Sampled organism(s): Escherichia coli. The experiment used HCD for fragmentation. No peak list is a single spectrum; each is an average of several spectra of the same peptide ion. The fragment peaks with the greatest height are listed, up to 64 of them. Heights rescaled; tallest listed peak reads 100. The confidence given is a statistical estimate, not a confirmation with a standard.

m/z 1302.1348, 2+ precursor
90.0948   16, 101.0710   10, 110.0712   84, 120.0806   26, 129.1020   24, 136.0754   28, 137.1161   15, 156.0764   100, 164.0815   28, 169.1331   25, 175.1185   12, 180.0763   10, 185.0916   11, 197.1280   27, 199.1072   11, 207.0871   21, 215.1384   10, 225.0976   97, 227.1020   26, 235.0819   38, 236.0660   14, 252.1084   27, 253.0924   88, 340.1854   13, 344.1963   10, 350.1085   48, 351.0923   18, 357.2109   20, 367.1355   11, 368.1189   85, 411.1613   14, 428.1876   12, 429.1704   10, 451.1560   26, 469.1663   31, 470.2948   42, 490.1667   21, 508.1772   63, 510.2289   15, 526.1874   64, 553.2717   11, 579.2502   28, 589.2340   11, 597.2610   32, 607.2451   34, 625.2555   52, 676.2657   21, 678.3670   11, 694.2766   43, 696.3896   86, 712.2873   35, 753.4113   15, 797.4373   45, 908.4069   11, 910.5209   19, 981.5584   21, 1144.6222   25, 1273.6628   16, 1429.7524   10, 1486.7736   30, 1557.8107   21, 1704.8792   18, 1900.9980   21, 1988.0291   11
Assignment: N[Deamidated]HDTGVSPVFAGGVEYAITPEIATR[Deamidated] [highly likely]
Formula: C115H175N29O40; Calculated mass: 2602.2551 Da; Share of listed intensity explained: 57%; Source protein: Outer membrane protein A (ompA, P0A910); Protein's organism: Escherichia coli
Peak labels:
imm H 110.0712
imm F 120.0806
imm Y 136.0754
PV-CO internal 169.1331
SP internal 185.0916
PV internal 197.1280
TP internal 199.1072
IT internal 215.1384
a2 225.0976
PE internal 227.1020
b2-H2O 235.0819
b2-NH3 236.0660
b2 253.0924
PEI internal 340.1854
PVF internal 344.1963
b3-H2O 350.1085
b3-NH3 351.0923
b3 368.1189
HDTG internal 411.1613
b4-H2O 451.1560
b4 469.1663
b5-H2O 508.1772
b5 526.1874
a6 597.2610
b6-H2O 607.2451
b6 625.2555
b7-H2O 694.2766
b7 712.2873
b9 908.4069